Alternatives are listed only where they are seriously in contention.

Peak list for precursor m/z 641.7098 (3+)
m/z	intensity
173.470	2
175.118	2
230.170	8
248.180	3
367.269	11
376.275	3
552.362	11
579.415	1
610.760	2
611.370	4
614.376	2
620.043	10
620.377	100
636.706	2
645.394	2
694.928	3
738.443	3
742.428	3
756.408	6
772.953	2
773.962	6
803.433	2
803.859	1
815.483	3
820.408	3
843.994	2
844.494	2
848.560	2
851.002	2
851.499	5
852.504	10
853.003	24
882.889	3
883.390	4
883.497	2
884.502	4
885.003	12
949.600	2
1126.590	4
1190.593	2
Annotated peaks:
mz,ion
376.275,y1 +K[TMT6plex]
367.269,y2^2 +K[TMT6plex]
848.560,y3 +D
552.362,y6^2 +AAL
645.394,y8^2 +AD
694.928,y9^2 +V
738.443,y10^2 +S
773.962,y11^2 +A
820.408,b6
1190.593,b10
756.408,b6-CH4SO
1126.590,b10-CH4SO
620.377,p-CH4SO^3
230.170,whole tag
Call: [TMT6plex]-M[Oxidation]ASVADAALDK[TMT6plex]K[TMT6plex]
Assignment confidence: almost certain, 99%
Modified residues: a TMT 6/10/11-plex tag on the N-terminus, oxidation on M1, a TMT 6/10/11-plex tag on K11 and a TMT 6/10/11-plex tag on K12 | Precursor error: -2.1 ppm | Intensity explained: 59% | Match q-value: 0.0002 | Source protein: Aconitate hydratase, mitochondrial (CTHT_0048840, G0SB45) | Location: 26-37

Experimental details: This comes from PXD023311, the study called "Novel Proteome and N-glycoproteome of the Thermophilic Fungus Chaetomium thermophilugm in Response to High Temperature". Sampled organism(s): Thermochaetoides thermophila. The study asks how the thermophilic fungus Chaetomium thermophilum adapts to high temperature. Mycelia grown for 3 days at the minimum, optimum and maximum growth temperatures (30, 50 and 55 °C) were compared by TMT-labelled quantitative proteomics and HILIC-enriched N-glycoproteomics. The sample: strain: CGMCC 3.17990; material: mycelium; medium: CCM medium; time: 3 days growth; temperature: 30, 50 and 55 °C mixed in one TMT set; fraction: 3. The proteins were cleaved with trypsin. Spectra were recorded on Q Exactive Plus using HCD fragmentation.